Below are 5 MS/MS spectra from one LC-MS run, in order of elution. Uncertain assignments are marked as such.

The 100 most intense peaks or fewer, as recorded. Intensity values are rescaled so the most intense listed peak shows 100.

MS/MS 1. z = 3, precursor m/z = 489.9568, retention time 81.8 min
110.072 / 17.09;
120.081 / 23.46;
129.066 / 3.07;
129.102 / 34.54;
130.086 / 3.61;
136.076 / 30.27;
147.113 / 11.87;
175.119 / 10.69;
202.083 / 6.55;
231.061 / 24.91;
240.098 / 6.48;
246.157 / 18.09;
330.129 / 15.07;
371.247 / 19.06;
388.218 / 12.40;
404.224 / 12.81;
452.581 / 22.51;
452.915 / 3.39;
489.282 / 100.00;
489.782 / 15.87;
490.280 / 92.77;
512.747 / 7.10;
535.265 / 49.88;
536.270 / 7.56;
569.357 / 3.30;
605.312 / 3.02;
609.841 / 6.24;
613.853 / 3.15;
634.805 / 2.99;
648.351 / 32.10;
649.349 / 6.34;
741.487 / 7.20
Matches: no confident match

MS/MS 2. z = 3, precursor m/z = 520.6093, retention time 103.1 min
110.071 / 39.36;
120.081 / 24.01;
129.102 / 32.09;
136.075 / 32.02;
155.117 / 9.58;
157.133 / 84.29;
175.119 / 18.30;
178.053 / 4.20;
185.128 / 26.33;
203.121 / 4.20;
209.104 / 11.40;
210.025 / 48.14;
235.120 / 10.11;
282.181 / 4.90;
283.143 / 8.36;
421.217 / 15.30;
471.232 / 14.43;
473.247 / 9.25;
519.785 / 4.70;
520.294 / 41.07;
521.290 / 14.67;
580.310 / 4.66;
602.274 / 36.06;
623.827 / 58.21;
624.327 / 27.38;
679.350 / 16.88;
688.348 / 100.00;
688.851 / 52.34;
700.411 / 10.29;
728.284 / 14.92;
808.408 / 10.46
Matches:
#1 ALESTLSNLQDGRR [90%]
Elemental formula: C63H110N22O24
Precursor mass error: -0.2 ppm
Cleavages seen: 5 of 13
Matched peaks:
a2: 157.133
y1: 175.119
b2: 185.128
y7-NH3++: 421.217
y8++: 473.247
y10++: 580.310
y11++: 623.827
y11++ M+1: 624.327
y12-H2O++: 679.350
y12++: 688.348
y12++ M+1: 688.851

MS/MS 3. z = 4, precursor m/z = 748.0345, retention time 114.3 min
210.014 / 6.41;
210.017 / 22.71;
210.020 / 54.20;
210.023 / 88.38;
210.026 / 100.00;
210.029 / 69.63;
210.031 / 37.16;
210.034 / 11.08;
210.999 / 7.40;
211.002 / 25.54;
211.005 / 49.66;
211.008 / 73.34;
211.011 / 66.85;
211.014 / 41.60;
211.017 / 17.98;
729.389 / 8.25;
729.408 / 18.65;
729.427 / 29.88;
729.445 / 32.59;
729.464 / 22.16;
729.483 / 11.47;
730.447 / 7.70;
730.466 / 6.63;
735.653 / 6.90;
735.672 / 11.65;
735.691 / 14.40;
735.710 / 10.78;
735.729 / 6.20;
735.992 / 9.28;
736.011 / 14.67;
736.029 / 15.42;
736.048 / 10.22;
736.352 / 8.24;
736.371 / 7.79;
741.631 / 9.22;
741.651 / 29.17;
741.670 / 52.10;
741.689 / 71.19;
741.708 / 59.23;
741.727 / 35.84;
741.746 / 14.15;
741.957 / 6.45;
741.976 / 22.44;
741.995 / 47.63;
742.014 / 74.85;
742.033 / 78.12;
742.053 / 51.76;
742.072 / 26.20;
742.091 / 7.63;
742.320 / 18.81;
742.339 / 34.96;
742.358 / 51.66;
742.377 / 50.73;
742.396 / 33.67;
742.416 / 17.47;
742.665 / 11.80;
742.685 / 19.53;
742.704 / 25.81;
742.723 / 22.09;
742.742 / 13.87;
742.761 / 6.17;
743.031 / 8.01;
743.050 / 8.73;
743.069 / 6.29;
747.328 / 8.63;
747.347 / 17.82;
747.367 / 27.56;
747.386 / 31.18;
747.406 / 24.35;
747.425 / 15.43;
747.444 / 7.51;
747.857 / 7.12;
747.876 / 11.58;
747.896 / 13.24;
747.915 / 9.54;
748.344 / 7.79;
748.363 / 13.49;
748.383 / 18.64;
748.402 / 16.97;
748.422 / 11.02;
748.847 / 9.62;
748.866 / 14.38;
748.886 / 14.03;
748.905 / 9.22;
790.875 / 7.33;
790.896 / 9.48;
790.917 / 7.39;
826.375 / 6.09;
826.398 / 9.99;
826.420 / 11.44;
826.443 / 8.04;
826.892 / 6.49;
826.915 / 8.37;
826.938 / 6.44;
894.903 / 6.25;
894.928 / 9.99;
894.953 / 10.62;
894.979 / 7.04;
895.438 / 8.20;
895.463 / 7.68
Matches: not identified

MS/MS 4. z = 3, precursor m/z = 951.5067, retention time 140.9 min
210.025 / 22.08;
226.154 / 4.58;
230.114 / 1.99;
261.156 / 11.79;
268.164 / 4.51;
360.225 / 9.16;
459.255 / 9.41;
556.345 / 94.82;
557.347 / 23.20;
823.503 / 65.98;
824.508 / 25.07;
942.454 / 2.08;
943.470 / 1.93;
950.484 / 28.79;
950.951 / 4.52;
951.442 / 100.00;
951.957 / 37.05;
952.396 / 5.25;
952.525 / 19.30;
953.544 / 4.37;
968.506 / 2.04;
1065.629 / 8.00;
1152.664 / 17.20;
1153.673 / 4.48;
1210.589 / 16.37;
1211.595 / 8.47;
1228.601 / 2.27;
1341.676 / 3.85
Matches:
#1 EMPKVTQQSAQMTQAKLEPAVPVVNK [90%]
Elemental formula: C123H210N34O39S2
Precursor mass error: +1.6 ppm
Cleavages seen: 6 of 25
Matched peaks:
int(PK): 226.154
int(TQ): 230.114
y2: 261.156
int(PAV): 268.164
y3: 360.225
y5: 556.345
y5 M+1: 557.347
y8: 823.503
y8 M+1: 824.508
y10: 1065.629
b11-H2O: 1210.589
b11-H2O M+1: 1211.595
b11: 1228.601

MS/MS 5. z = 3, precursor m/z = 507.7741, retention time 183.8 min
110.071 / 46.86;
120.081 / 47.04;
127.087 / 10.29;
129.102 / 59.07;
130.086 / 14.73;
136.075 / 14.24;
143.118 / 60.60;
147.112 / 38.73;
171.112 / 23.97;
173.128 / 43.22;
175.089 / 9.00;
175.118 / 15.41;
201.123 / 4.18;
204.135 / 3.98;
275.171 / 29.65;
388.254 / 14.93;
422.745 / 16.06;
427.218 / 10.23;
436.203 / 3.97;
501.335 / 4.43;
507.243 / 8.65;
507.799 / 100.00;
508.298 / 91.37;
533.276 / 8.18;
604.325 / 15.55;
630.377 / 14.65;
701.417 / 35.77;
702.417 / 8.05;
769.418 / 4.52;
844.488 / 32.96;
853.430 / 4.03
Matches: no peptide assigned

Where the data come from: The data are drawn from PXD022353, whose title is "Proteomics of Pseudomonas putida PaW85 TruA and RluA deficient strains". The sample analysed here came from Pseudomonas putida KT2440. Recorded for this sample: strain: PaW85 (KT2440 isogenic); material: whole cells; genotype: truA deletion; medium: M9 glucose + casamino acids; time: mid-log phase. Digestion enzyme: trypsin. Data acquired on LTQ Orbitrap XL.